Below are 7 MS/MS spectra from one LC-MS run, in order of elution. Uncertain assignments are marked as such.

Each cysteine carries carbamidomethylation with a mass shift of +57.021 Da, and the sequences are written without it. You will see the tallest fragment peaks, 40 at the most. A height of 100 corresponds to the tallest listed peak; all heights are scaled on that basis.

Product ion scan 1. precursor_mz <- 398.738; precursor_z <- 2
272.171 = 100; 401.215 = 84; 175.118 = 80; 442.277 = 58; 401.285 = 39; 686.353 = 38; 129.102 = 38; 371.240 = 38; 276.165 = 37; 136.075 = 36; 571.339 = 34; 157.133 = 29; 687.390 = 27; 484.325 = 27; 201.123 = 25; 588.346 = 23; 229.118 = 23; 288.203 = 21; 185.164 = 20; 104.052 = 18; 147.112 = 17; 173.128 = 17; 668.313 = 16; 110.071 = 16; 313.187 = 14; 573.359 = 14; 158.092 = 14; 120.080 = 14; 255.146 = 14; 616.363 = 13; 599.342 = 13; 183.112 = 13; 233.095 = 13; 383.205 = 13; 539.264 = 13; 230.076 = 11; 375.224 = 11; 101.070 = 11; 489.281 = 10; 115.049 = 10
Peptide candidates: unknown

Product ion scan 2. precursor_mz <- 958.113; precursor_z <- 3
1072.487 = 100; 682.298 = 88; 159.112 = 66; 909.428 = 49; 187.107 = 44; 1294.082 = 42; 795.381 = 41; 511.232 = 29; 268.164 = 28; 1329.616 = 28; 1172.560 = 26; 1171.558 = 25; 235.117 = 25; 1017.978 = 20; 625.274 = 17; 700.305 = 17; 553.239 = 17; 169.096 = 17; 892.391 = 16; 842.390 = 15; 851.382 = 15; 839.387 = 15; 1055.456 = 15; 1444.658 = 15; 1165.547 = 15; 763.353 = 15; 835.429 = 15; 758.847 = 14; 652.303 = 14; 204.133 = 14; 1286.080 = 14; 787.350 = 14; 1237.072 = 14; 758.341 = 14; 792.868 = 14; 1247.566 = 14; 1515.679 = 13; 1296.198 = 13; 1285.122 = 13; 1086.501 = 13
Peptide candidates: no peptide assigned

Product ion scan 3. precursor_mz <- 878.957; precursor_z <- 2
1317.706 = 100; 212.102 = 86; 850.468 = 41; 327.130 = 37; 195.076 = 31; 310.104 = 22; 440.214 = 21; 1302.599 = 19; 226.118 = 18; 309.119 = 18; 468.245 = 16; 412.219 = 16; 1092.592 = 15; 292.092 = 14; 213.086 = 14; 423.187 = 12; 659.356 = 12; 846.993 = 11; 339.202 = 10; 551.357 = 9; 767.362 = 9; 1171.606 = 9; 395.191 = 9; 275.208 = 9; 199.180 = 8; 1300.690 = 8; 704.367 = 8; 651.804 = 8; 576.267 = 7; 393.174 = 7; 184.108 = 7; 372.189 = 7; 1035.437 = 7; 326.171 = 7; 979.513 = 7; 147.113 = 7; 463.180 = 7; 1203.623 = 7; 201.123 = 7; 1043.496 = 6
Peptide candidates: no peptide assigned

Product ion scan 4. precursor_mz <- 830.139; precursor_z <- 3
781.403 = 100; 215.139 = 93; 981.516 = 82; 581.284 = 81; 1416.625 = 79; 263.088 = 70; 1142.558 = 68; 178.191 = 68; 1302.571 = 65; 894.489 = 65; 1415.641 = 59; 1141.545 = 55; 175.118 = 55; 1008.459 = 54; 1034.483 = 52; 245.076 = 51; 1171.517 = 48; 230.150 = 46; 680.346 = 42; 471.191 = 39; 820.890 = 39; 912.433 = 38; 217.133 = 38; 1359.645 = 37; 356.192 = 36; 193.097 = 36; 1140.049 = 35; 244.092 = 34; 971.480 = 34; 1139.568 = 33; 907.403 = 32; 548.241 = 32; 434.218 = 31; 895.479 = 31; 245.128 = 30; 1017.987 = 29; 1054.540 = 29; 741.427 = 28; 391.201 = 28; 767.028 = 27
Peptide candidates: none found

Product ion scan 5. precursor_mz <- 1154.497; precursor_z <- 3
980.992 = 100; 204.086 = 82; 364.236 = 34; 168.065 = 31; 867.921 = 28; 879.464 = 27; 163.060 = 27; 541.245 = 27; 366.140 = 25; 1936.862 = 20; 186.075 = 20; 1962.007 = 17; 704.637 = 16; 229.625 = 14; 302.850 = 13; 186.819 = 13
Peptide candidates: unassigned

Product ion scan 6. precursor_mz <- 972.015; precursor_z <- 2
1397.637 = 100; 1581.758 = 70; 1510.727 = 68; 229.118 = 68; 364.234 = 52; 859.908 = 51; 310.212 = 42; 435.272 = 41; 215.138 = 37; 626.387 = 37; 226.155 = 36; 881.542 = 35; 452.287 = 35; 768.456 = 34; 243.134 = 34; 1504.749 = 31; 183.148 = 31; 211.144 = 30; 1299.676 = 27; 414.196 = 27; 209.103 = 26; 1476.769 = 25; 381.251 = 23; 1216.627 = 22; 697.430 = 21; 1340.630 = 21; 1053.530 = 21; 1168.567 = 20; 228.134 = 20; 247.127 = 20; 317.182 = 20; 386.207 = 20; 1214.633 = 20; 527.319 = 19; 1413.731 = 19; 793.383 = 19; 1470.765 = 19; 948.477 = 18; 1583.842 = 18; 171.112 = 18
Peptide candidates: no reliable match

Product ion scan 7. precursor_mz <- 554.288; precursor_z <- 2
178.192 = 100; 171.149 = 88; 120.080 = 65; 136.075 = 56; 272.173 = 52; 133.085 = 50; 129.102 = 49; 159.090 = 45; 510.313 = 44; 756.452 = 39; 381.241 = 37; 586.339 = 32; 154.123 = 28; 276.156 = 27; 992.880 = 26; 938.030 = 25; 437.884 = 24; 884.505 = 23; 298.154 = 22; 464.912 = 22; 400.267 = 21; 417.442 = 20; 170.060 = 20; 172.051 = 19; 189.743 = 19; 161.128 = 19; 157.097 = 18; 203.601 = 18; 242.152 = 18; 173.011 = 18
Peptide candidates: unassigned

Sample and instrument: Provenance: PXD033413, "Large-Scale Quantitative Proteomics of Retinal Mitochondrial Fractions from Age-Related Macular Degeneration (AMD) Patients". Source species: Homo sapiens. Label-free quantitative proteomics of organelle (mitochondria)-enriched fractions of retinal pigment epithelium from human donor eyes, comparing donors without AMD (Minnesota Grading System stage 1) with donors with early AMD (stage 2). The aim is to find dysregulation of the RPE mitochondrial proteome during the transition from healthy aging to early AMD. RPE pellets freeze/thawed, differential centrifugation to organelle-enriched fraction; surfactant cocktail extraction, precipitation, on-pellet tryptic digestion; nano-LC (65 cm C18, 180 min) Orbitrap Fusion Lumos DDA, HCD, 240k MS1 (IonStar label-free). Proteolysis was carried out with trypsin. Instrument = Orbitrap Fusion Lumos.